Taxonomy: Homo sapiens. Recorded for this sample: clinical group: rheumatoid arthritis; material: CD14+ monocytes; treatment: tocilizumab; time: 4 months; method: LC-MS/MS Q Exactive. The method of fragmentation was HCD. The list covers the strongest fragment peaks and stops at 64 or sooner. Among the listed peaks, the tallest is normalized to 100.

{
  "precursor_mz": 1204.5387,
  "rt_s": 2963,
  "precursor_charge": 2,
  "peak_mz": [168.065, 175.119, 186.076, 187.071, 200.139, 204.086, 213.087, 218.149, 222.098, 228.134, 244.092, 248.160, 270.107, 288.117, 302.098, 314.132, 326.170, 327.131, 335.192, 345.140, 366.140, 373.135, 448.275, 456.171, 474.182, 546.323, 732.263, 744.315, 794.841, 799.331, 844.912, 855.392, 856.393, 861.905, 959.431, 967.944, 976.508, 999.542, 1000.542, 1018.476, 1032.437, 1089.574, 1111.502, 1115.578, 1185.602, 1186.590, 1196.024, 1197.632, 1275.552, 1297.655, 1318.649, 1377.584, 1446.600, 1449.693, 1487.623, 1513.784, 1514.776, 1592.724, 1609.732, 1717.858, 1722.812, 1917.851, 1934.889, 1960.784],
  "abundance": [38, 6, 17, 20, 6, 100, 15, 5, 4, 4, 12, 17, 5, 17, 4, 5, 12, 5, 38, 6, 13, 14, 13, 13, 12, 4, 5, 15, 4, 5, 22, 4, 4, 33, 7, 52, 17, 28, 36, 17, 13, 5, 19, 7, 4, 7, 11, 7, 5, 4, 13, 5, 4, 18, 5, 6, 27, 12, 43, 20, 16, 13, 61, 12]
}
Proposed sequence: ADGETPDIC[Carbamidomethyl]MDNIRENEISTK
Posterior probability: 99%
Other possibilities: n/a
Formula: C96H158N28O40S2; Error: -0.1 ppm; Species: Homo sapiens; Residues the ladder does not order: A1-D2, P6-D7, D11-N12, E15-E17, T20-K21
Fragment annotation:
mz,ion
187.071,b2
200.139,internal-NI-CO
213.087,internal-PD
228.134,internal-NI
244.092,b3
248.160,y2
270.107,internal-GET-H2O
288.117,internal-GET
302.098,internal-DGE
314.132,internal-TPD
326.170,internal-PDI
335.192,y3
345.140,a4
373.135,b4
448.275,y4
456.171,b5-H2O
474.182,b5
732.263,internal-PDIC[Carbamidomethyl]MD
794.841,b14^2
861.905,y14^2
959.431,y16-NH3^2
967.944,y16^2
976.508,y8
1018.476,y17^2
1089.574,y9
1111.502,y19^2
1185.602,y10-H2O
1186.590,y10-NH3
1196.024,parent-NH3^2
1318.649,y11
1449.693,y12
1592.724,y13-NH3
1609.732,y13
1722.812,y14
1917.851,y16-NH3
1934.889,y16
1960.784,b17